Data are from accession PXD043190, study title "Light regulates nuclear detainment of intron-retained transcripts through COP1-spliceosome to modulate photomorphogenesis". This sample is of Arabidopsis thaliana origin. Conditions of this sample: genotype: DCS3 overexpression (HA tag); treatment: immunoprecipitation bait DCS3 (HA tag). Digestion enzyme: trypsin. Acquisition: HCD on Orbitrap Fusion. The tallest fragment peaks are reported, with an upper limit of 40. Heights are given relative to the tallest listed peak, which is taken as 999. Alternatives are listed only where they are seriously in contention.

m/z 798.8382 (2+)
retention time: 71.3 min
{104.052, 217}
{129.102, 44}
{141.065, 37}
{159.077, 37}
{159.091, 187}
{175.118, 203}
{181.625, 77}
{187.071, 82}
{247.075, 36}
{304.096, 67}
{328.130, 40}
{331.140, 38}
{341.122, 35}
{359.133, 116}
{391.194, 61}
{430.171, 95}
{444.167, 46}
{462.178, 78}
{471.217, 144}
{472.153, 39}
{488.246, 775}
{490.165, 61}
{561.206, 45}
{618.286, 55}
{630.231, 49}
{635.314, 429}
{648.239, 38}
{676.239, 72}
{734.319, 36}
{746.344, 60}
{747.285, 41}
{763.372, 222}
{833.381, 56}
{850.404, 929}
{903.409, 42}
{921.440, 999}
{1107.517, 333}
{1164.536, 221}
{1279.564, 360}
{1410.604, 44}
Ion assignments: 921.440 y8, 850.404 y7, 488.246 y4, 635.314 y5, 1279.564 y11, 1107.517 y9, 763.372 y6, 1164.536 y10, 104.052 immonium M, 175.118 y1, 159.091 immonium W, 471.217 y4-NH3, 359.133 int N(+0.98)GW, 430.171 int N(+0.98)GWA, 187.071 b2, 676.239 b6, 304.096 int MN(+0.98)G, 391.194 y3, 490.165 b5, 746.344 y6-NH3, 833.381 y7-NH3, 618.286 y5-NH3, 1410.604 y12, 747.285 b7, 472.153 b5-H2O, 648.239 a6, 159.077 a2, 247.075 int DM
ID: ADMN(+0.98)GWASQFPSER
Chance of being right: 0.99
Modifications: deamidation on N4
Monoisotopic mass: 1595.6675 Da
Mass error: -3.5 ppm
Order not shown by the fragments: A1-D2, S12-E13